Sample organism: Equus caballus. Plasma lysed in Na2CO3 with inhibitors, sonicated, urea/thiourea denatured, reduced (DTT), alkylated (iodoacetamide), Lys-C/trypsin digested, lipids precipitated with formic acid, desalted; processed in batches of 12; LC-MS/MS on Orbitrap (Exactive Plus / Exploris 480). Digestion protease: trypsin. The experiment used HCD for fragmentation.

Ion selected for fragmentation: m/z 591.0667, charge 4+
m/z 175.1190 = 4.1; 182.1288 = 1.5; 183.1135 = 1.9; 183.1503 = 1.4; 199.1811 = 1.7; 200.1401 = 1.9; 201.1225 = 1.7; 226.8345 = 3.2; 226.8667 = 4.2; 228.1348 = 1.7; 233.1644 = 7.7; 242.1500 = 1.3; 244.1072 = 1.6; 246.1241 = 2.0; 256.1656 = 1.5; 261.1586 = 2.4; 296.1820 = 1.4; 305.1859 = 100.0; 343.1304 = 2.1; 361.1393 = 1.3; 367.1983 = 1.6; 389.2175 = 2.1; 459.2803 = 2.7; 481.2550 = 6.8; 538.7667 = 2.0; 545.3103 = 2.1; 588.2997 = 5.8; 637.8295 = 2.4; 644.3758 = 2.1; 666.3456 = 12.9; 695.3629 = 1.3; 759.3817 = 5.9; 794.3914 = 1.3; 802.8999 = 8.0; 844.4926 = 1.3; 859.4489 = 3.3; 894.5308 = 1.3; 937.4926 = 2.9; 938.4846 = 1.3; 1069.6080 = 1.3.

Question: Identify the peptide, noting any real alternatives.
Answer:
1. FIQVGVISWGVVDVC(cam)KDQRR	99%

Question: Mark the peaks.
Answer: 175.1190 [y1] | 459.2803 [y3] | 481.2550 [y7++] | 538.7667 [y8++] | 588.2997 [y9++] | 637.8295 [y10++] | 666.3456 [y11++] | 759.3817 [y12++] | 802.8999 [y13++] | 859.4489 [y14++] | 937.4926 [y16++] | 261.1586 [b2] | 389.2175 [b3] | 545.3103 [b5] | 644.3758 [b6] | 844.4926 [b8] | 794.3914 [y13-NH3++] | 233.1644 [a2] | 256.1656 [internal VGV]

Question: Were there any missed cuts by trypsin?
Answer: 2 missed: after K16 and R19.

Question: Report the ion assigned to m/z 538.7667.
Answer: Peak m/z 538.7667 -> y8++: the last 8 residues (DVCKDQRR), charge 2+.

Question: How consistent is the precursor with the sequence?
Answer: Since the calculated m/z is 591.0679, the error works out to -2.0 ppm.